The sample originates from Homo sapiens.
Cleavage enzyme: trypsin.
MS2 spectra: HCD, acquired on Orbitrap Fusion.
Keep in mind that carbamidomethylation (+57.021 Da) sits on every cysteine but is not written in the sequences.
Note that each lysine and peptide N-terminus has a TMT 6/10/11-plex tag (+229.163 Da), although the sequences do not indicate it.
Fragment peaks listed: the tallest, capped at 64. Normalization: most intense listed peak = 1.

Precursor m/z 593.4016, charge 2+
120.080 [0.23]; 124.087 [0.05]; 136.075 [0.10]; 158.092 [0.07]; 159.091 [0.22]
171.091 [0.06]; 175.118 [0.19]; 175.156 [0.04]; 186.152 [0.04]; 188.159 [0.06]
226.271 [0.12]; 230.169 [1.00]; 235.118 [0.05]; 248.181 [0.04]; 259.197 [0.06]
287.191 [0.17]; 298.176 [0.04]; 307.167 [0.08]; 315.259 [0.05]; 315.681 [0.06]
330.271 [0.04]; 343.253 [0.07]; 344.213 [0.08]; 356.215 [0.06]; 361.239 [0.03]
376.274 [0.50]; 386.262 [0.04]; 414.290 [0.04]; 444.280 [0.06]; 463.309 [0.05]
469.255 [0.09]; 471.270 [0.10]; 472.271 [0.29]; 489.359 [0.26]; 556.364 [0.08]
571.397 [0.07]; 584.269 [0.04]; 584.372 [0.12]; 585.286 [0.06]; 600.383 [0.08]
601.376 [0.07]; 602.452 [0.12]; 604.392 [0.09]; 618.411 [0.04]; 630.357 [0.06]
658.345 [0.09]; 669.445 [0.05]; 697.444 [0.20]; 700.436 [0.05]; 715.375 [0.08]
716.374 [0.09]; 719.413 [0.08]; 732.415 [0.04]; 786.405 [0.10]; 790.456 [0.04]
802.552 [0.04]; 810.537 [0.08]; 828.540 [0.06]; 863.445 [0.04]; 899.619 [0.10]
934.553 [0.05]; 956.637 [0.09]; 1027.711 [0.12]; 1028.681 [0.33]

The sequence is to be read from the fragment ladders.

Given a precursor m/z of 593.4016 and a charge of 2+, the neutral mass equals 1184.789 Da.

y ladder, starting at 19.018 for water plus a proton, read from the C-terminus:
y1 376.274: +357.256 = K(+229.16)
y2 489.359: +113.085 = L/I
y3 602.452: +113.093 = L/I
y5 802.552: +200.100 = possibly L/I + S, or T + V (order not shown)
y6 899.619: +97.067 = P
MH+ - last y ion: 286.18 = G with the terminal +229.16

With a proton (1.007) as the starting point, the b ladder from the N-terminus reads:
b1 287.191: +286.184 = G with the terminal +229.16
b3 471.270: +184.079 = possibly P + S (order not shown)
b4 584.372: +113.102 = L/I
b5 697.444: +113.072 = L/I
b6 810.537: +113.093 = L/I
Mass difference, last b ion to MH+ minus H2O: 357.25 = K(+229.16)

From b 471.270, y 802.552 and the neutral mass: 87.02 = S

matched_peptide = GPSLLLK; calculated_mass = 1184.790 Da. The steps do not tell L from I, so the letters chosen there are not shown by the ladders.

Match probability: 0.99
Annotation: whole tag 230.169, a1 259.197, b1 287.191, int. PSL 298.176, y1 376.274, b3 471.270, y2 489.359, a4 556.364, b4 584.372, y3 602.452, a5 669.445, b5 697.444, y5 802.552, b6 810.537, y6 899.619